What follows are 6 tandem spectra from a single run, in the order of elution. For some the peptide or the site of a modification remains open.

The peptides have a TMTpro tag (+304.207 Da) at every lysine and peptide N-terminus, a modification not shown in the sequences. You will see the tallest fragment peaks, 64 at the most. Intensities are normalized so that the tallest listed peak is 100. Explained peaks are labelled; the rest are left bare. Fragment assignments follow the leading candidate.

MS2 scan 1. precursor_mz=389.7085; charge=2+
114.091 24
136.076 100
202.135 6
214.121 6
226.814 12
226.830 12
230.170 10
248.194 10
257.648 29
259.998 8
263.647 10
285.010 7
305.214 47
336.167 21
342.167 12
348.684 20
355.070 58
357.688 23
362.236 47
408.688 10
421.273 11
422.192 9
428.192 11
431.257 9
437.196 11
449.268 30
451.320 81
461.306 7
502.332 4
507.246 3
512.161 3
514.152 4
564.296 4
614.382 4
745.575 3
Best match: not identified

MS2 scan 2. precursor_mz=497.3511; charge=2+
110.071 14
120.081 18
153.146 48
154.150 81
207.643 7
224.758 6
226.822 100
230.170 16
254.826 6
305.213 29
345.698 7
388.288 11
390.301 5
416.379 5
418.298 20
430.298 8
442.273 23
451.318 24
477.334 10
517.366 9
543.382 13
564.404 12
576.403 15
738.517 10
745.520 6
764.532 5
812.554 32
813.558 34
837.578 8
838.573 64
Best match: not identified

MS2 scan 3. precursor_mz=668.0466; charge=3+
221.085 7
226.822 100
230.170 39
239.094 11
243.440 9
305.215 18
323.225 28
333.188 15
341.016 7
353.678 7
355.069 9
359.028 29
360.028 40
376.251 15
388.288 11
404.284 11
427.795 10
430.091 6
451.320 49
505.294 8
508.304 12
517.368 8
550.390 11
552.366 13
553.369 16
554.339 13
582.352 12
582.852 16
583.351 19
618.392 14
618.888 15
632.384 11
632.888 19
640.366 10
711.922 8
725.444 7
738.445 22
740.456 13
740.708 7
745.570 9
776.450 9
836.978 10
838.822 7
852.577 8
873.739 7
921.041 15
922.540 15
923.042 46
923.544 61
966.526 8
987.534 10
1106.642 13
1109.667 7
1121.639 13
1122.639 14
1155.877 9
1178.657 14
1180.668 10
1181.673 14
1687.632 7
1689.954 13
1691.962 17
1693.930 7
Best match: not identified

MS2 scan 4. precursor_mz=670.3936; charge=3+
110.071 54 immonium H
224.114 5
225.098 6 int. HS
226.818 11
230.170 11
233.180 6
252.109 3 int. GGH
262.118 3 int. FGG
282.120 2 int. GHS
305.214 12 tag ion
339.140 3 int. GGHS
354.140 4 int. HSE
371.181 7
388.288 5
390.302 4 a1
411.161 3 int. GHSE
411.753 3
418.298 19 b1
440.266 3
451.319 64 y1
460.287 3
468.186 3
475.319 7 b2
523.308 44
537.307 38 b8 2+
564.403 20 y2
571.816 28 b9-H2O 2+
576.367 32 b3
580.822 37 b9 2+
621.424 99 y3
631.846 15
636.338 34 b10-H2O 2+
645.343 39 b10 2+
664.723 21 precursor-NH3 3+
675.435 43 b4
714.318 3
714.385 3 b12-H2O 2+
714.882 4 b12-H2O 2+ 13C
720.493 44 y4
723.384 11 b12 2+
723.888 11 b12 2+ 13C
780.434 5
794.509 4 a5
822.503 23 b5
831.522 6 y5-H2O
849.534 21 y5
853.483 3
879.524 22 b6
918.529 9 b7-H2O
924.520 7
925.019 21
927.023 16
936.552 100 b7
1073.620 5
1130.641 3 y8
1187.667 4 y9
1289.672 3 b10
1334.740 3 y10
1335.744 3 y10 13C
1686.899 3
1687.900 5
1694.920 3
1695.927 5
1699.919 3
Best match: LGTVFGGHSEVGLK
Certainty: 99%

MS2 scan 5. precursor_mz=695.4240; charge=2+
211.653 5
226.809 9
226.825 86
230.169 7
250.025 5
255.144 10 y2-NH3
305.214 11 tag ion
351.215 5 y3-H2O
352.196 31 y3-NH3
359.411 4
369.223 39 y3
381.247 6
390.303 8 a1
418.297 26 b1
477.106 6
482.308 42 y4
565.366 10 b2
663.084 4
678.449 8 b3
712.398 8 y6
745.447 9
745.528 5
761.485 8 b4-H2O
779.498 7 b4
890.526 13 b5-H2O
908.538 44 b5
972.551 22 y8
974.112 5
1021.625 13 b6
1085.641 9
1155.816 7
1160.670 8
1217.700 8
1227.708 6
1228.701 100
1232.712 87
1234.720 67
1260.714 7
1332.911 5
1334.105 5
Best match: LFLTEIPPR
Certainty: 99%

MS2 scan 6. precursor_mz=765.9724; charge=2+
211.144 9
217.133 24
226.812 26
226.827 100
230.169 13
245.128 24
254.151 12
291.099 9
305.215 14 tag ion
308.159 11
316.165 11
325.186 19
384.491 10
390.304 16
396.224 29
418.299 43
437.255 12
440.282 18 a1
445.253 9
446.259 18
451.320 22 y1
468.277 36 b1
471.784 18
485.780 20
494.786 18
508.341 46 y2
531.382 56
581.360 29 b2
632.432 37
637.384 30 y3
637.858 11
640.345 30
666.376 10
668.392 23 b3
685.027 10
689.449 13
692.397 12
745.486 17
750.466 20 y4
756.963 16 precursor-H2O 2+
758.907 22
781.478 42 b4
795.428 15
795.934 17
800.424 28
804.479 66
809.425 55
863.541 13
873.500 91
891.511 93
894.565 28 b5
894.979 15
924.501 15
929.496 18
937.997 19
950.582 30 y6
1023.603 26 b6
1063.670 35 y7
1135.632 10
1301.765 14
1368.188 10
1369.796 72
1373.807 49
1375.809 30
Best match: YLSLLEGK
Certainty: 99%

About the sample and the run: Derived from Bdellovibrio bacteriovorus HD100. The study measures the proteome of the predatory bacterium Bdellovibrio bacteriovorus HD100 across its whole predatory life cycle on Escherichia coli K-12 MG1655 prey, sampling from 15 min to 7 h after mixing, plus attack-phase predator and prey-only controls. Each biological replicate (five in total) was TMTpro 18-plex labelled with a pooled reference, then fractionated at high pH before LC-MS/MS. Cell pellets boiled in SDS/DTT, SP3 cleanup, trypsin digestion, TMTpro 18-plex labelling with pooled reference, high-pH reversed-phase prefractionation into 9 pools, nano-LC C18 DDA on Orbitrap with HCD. Protein digestion was performed with trypsin. Note that the instrument was Orbitrap Fusion Lumos.